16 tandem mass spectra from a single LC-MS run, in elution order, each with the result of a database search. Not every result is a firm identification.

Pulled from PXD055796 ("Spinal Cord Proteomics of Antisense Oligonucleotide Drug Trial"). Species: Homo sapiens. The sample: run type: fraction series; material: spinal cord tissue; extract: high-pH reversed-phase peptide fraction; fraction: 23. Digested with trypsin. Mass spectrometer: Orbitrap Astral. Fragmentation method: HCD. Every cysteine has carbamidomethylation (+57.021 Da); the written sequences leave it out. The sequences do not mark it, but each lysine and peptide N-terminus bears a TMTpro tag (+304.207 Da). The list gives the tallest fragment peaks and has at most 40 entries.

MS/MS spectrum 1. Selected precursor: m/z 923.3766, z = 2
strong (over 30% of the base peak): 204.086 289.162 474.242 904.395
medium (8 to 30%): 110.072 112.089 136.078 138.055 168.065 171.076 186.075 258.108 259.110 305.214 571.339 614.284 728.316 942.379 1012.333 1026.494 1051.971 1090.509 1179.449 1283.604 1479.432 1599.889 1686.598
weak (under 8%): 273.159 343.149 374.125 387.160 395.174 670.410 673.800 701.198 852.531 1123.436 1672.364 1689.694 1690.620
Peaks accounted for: {"289.162": "y3 +GGR", "904.395": "y9", "1179.449": "y11 +CD", "942.379": "b5", "387.160": "y4-NH3", "395.174": "y8-H2O++", "305.214": "whole tag"}
Possible peptides:
1. SCDCDPMGSQDGGR (prob. 0.60)

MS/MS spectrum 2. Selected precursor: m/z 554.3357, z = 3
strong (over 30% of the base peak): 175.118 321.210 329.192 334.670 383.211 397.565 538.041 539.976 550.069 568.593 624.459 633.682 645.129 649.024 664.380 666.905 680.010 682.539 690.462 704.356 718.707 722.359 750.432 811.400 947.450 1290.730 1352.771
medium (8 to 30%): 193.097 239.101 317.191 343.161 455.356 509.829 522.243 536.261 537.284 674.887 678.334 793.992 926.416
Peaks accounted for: {"175.118": "y1 +R", "329.192": "y3 +PG", "811.400": "y7", "666.905": "b6++"}
Possible peptides:
1. LKPQQEPGR (prob. 0.90)
Formula: C61[13C]14H127N17[15N]4O20
Backbone bonds with an ion: 3 of 8
From protein: Cytosolic carboxypeptidase 1 (AGTPBP1, Q9UPW5)
Protein's organism: Homo sapiens
Residues the ladder does not order: L1-K2, P3-E6, P7-G8

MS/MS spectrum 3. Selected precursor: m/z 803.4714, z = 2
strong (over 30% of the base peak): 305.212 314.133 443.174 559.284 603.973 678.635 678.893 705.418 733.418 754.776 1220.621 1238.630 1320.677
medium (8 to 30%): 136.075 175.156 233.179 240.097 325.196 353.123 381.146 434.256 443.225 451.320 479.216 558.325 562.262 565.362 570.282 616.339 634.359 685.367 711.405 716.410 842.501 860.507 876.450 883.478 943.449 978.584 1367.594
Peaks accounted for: {"451.320": "y1 +K", "565.362": "y2 +N", "978.584": "y6", "558.325": "y7++ +H", "842.501": "b4", "860.507": "y5-NH3", "305.212": "whole tag"}
Possible peptides:
1. WHTLQANK (prob. 0.90)
Formula: C61[13C]14H118N16[15N]4O18
Backbone bonds with an ion: 5 of 7
From protein: Laminin subunit alpha-1 (LAMA1, P25391)
Protein's organism: Homo sapiens
Residues the ladder does not order: T3-L4, Q5-A6

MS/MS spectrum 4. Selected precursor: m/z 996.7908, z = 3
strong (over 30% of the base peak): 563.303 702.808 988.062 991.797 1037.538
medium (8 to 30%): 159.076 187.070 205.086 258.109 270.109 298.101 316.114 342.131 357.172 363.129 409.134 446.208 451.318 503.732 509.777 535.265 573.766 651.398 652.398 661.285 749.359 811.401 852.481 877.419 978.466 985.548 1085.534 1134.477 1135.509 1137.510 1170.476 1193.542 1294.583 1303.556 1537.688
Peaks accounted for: {"451.318": "y1 +K", "651.398": "y3 +EA", "1037.538": "y7", "563.303": "b2 +EE", "749.359": "b4 +GE", "877.419": "b5 +Q", "1135.509": "b7 +EE", "1303.556": "b9-H2O"}
Possible peptides:
1. EEGEQEEGETEAEAEGEEAEAK (prob. 0.90)
Formula: C109[13C]14H192N26[15N]4O55
Backbone bonds with an ion: 7 of 21
From protein: Neurofilament medium polypeptide (NEFM, P07197)
Protein's organism: Homo sapiens
Residues the ladder does not order: E1-E2, G3-E4, G8-E15, G16-A19, E20-A21

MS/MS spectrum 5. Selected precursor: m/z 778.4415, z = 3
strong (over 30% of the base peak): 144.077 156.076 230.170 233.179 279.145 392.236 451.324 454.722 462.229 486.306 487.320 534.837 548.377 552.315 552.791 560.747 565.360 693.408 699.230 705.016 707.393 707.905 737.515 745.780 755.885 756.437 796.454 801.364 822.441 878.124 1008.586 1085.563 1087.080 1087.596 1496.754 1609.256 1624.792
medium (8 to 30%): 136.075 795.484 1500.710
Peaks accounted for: {"451.324": "y1 +K", "548.377": "y2 +P", "822.441": "y4 +NC", "737.515": "b1 +K", "534.837": "b4++ +MTV", "756.437": "b8++"}
Possible peptides:
1. KMTVTDQVNCPK (prob. 0.90)
Formula: C82[13C]21H176N20[15N]6O29S2
Backbone bonds with an ion: 5 of 11
From protein: Apolipoprotein D (APOD, P05090)
Protein's organism: Homo sapiens
Residues the ladder does not order: M2-V4, T5-V8, N9-C10

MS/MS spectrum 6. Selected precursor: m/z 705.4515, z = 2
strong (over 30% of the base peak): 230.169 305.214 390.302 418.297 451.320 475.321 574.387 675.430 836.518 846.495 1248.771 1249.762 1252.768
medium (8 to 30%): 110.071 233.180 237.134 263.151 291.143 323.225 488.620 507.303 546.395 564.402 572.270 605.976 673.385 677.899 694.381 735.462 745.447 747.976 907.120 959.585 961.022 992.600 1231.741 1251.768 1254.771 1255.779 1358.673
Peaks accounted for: {"451.320": "y1 +K", "564.402": "y2 +I", "735.462": "y4 +GN", "836.518": "y5 +T", "992.600": "y7 +GV", "418.297": "b1 +L", "475.321": "b2 +G", "574.387": "b3 +V", "675.430": "b4 +T", "846.495": "b6 +GN", "959.585": "b7 +I", "390.302": "a1", "546.395": "a3", "305.214": "whole tag"}
Possible peptides:
1. LGVTGNIK (prob. 0.99)
Formula: C51[13C]14H114N12[15N]4O17
Backbone bonds with an ion: 6 of 7
From protein: Protein kinase C delta type (PRKCD, Q05655)
Protein's organism: Homo sapiens
Residues the ladder does not order: G5-N6

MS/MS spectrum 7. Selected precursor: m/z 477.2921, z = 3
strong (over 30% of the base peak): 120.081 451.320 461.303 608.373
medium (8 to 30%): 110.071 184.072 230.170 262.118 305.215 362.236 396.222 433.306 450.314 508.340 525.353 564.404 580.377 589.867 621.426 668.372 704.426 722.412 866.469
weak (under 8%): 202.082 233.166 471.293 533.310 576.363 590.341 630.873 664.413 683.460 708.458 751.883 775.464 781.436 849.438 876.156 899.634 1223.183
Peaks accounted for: {"451.320": "y1 +K", "564.404": "y2 +L", "621.426": "y3 +G", "708.458": "y4 +S", "362.236": "b1 +G", "461.303": "b2 +V", "608.373": "b3 +F", "722.412": "b4 +N", "866.469": "b6 +SG", "849.438": "b6-NH3", "433.306": "a2", "580.377": "a3", "471.293": "prec-H2O+++", "184.072": "int NS-H2O", "202.082": "int NS", "262.118": "int FN", "120.081": "imm(F)", "305.215": "whole tag"}
Possible peptides:
1. GVFNSGLK (prob. 0.99)
Formula: C53[13C]14H110N12[15N]4O17
Backbone bonds with an ion: 7 of 7
From protein: Succinate--CoA ligase [GDP-forming] subunit beta, mitochondrial (SUCLG2, Q96I99)
Protein's organism: Homo sapiens
Residues the ladder does not order: none

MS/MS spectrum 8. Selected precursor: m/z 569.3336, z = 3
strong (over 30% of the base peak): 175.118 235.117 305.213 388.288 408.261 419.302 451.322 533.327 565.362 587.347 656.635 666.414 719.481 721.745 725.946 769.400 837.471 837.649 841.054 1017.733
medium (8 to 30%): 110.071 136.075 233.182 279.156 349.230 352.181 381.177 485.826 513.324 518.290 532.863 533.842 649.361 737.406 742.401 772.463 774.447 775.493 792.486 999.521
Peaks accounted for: {"451.322": "y1 +K", "565.362": "y2 +N", "792.486": "y4 +LN", "587.347": "y7++ +PHF", "533.327": "b2 +LD", "110.071": "imm(H)", "305.213": "whole tag"}
Possible peptides:
1. LDPHFLNNK (prob. 0.95)
Formula: C66[13C]14H126N16[15N]4O20
Backbone bonds with an ion: 4 of 8
Residues the ladder does not order: L1-D2, P3-F5, L6-N7

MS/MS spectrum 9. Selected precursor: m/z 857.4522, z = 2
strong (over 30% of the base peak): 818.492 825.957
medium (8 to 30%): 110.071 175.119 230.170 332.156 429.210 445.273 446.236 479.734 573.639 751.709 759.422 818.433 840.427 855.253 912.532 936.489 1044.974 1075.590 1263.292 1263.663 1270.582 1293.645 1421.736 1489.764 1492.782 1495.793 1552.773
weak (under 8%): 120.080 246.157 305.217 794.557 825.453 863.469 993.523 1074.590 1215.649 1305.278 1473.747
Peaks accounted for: {"175.119": "y1 +R", "446.236": "y4 +PSS", "1074.590": "y10", "332.156": "y3-NH3", "429.210": "y4-NH3", "445.273": "b2-CH4SO", "825.453": "prec-CH4SO++"}
Possible peptides:
1. M(ox)GMYPGVLVPSSR (prob. 0.45)
2. MGM(ox)YPGVLVPSSR (prob. 0.45)
The fragments leave the site open.
From protein: Arylsulfatase A (ARSA, P15289)
Protein's organism: Homo sapiens

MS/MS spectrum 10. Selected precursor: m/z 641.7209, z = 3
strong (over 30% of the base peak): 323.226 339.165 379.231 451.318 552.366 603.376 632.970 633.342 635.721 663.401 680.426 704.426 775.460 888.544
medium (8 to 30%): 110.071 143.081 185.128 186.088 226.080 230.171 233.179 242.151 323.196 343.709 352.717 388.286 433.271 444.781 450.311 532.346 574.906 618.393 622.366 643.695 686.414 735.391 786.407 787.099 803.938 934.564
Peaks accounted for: {"451.318": "y1 +K", "552.366": "y2 +T", "680.426": "y3 +Q", "433.271": "b1 +Q", "603.376": "b3 +VA", "704.426": "b4 +T", "775.460": "b5 +A", "888.544": "b6 +L", "663.401": "y3-NH3", "686.414": "b4-H2O", "635.721": "prec-H2O+++", "185.128": "int AL", "242.151": "int LQ"}
Possible peptides:
1. QVATALQNLQTK (prob. 0.99)
Formula: C72[13C]14H149N19[15N]4O25
Backbone bonds with an ion: 8 of 11
From protein: Vinculin (VCL, P18206)
Protein's organism: Homo sapiens
Residues the ladder does not order: V2-A3, Q7-L9

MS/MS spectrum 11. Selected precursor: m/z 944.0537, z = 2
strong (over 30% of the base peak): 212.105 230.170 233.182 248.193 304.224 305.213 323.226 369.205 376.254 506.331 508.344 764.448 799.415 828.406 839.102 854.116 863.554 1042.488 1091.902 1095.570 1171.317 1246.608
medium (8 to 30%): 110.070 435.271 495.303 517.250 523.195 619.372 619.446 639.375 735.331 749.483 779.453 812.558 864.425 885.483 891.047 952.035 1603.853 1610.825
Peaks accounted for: {"508.344": "y2 +GK", "749.483": "y4 +LQ", "376.254": "b1 +A", "619.372": "y3-NH3", "639.375": "a3", "305.213": "whole tag"}
Possible peptides:
1. AYQCVVLLQGK (prob. 0.90)
Formula: C73[13C]14H145N17[15N]4O22S
Backbone bonds with an ion: 3 of 10
From protein: Arginine--tRNA ligase, cytoplasmic (RARS1, P54136)
Protein's organism: Homo sapiens
Residues the ladder does not order: Y2-L7, L8-Q9, G10-K11

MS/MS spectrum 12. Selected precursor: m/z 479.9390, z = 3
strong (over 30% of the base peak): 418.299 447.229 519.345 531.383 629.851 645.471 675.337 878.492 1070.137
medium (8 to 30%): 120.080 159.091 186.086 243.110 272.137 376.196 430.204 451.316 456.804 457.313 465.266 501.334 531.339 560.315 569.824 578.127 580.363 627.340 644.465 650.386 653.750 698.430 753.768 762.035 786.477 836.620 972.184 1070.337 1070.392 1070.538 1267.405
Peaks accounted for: {"376.196": "y3 +SNR", "447.229": "y4 +A", "560.315": "y5 +I", "675.337": "y6 +D", "418.299": "b1 +L", "519.345": "b2 +T", "650.386": "b3 +M", "878.492": "b5 +LD", "272.137": "y2-NH3", "430.204": "y4-NH3", "501.334": "b2-H2O"}
Possible peptides:
1. LTMLDIASNR (prob. 0.99)
Formula: C55[13C]7H109N15[15N]2O19S
Backbone bonds with an ion: 7 of 9
From protein: Protein phosphatase 1 regulatory subunit 7 (PPP1R7, Q15435)
Protein's organism: Homo sapiens
Residues the ladder does not order: S8-R10

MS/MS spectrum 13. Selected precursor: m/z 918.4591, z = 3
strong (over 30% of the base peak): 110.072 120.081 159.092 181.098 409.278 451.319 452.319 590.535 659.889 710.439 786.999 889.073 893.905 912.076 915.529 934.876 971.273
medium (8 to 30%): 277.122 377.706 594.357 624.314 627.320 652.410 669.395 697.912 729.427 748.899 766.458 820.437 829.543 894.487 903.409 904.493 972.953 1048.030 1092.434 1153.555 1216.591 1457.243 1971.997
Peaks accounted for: {"451.319": "y1 +K", "710.439": "y4 +GTT", "820.437": "b5", "1153.555": "b8 +FGE", "120.081": "imm(F)", "159.092": "imm(W)"}
Possible peptides:
1. LGQGCFGEVWM(ox)GTWNGTTK (prob. 0.60)

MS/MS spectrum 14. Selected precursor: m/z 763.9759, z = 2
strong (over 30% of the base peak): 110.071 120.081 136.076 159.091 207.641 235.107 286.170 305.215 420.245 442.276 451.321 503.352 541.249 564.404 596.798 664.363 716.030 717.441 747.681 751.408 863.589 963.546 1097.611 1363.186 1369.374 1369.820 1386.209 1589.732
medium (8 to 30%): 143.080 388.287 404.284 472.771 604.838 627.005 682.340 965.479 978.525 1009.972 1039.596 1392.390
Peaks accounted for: {"451.321": "y1 +K", "564.404": "y2 +L", "863.589": "y5 +SVL", "664.363": "b3 +MLD", "751.408": "b4 +S", "963.546": "b6 +VL", "305.215": "whole tag"}
Possible peptides:
1. MLDSVLLK (prob. 0.95)
Formula: C57[13C]14H125N11[15N]4O18S
Backbone bonds with an ion: 4 of 7
From protein: Son of sevenless homolog 2 (SOS2, Q07890)
Protein's organism: Homo sapiens
Residues the ladder does not order: M1-D3, V5-L6

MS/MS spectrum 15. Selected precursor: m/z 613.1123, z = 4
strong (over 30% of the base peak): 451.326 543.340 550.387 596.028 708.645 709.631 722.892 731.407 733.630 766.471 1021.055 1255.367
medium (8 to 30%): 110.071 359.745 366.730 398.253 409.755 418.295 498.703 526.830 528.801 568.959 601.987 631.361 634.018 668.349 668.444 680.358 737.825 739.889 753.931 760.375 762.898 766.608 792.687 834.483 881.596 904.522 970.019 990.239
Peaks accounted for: {"451.326": "y1 +K", "550.387": "y2 +V", "418.295": "b1 +L", "668.444": "b3 +LH", "722.892": "b10++", "110.071": "imm(H)"}
Possible peptides:
1. LLHQLGFSDEQILTVK (prob. 0.90)
Formula: C100[13C]14H187N23[15N]4O31
Backbone bonds with an ion: 5 of 15
From protein: Ubiquitin carboxyl-terminal hydrolase 24 (USP24, Q9UPU5)
Protein's organism: Homo sapiens
Residues the ladder does not order: L2-H3, Q4-E10, Q11-T14

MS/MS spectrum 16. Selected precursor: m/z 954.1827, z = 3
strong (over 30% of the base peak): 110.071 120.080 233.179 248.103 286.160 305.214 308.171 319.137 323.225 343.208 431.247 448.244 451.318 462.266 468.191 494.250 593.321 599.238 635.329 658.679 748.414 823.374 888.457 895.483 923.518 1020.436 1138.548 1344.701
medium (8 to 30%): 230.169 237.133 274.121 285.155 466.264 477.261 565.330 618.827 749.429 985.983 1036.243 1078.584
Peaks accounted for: {"451.318": "y1 +K", "923.518": "y6", "462.266": "y6++", "477.261": "b2 +GD", "635.329": "b4 +SA", "748.414": "b5 +L", "895.483": "b6 +F", "285.155": "int AVN", "319.137": "int NGF", "120.080": "imm(F)", "305.214": "whole tag"}
Possible peptides:
1. GDSALFAVNGFNILVDGGSDRK (prob. 0.90)
Formula: C114[13C]14H204N30[15N]4O39
Backbone bonds with an ion: 6 of 21
From protein: Microtubule-associated protein 1A (MAP1A, P78559)
Protein's organism: Homo sapiens
Residues the ladder does not order: G1-D2, S3-A4, A7-D16, G17-R21